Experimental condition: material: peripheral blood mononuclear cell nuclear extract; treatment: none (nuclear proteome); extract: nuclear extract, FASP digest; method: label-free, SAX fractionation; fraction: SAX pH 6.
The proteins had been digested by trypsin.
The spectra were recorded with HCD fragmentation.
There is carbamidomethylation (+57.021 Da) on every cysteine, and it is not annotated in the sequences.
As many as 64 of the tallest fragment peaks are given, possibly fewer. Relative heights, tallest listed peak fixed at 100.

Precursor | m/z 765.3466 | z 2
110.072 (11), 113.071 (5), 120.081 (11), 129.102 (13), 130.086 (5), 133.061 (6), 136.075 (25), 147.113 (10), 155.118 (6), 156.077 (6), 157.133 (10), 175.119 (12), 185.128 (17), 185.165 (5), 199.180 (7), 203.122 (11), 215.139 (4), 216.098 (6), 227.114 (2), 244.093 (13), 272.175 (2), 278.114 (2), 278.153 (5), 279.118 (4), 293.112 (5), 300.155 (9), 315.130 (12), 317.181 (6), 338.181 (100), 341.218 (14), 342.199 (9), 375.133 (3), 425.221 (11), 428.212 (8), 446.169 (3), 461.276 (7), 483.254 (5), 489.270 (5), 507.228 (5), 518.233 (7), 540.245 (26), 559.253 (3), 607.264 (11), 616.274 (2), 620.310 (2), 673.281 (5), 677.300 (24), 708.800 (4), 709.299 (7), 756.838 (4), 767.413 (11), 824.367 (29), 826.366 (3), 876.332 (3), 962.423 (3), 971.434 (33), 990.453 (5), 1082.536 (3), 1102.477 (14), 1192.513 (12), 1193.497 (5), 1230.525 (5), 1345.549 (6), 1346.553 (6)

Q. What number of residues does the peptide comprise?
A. It has 12 residues.

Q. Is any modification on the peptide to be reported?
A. None to report.

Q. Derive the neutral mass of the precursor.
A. It comes to 1528.679 Da, via (m/z − 1.00728) × 2.

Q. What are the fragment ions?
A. 175.119 -> y1 +R, 338.181 -> y2 +Y, 540.245 -> y4 +SD, 677.300 -> y5 +H, 824.367 -> y6 +F, 971.434 -> y7 +F, 1102.477 -> y8 +M, 1230.525 -> y9 +Q, 1345.549 -> y10 +D, 673.281 -> y10^2, 708.800 -> y11^2 +A, 185.128 -> b2 +IA, 300.155 -> b3 +D, 428.212 -> b4 +Q, 559.253 -> b5 +M, 990.453 -> b8 +FFH, 1192.513 -> b10 +SD, 607.264 -> y9-NH3^2, 157.133 -> a2, 756.838 -> precursor-NH3^2, 216.098 -> internal DQ-CO, 244.093 -> internal DQ, 315.130 -> internal ADQ, 375.133 -> internal DQM, 446.169 -> internal ADQM, 110.072 -> H immonium, 120.081 -> F immonium, 136.075 -> Y immonium, 709.299 -> y11^2+i, 1346.553 -> y10+i

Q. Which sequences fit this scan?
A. {"IADQMFFHSDYR": "99%"}

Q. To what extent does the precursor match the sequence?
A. The error is +1.1 ppm relative to the theoretical m/z of 765.3457.

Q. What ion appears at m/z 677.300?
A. At m/z 677.300 the ion is y5, which denotes the last 5 residues (HSDYR), charge 1+.

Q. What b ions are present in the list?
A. b2, b3, b4, b5, b8 and b10.

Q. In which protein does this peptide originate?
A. PH-interacting protein (PHIP, Q8WWQ0), residues 552 to 563.